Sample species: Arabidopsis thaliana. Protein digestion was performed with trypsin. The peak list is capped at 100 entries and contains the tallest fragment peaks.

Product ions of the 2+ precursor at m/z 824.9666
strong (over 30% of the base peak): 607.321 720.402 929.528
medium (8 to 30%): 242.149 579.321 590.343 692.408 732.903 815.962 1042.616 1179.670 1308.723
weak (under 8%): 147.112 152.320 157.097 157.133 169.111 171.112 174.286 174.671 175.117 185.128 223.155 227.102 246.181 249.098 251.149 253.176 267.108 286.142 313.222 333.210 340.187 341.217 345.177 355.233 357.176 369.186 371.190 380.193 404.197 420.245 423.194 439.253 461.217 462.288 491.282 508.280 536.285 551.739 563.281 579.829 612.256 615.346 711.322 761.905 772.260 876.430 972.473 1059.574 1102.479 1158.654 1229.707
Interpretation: AIGVEHIPELVASSVK - 99%
PTMs: none
Elemental formula: C74H125N19O23
Mass error: -0.6 ppm
Cleavages seen: 12 of 15
Measured neutral mass: 1647.919 Da
Order taken from the database: A1-I2, P8-L10
Annotated peaks:
y1: 147.11
y2: 246.18
y3: 333.21
y4: 420.25
y5: 491.28
y6: 590.34
y9: 929.53
y10: 1042.62
y11: 1179.67
y12: 1308.72
y14^2+: 732.90
b2: 185.13
b3: 242.15
b4: 341.22
b6: 607.32
b7: 720.40
b10: 1059.57
b11: 1158.65
b11^2+: 579.83
b12^2+: 615.35
a2: 157.13
a4: 313.22
a6: 579.32
a7: 692.41
p-18^2+: 815.96
int GV: 157.10
int IG: 171.11
int HI-28: 223.16
int PE: 227.10
int EH-18: 249.10
int HI: 251.15
int EH: 267.11
int IPE: 340.19
int VASS: 345.18
int EHI: 380.19
int GVEH: 423.19
int PELV: 439.25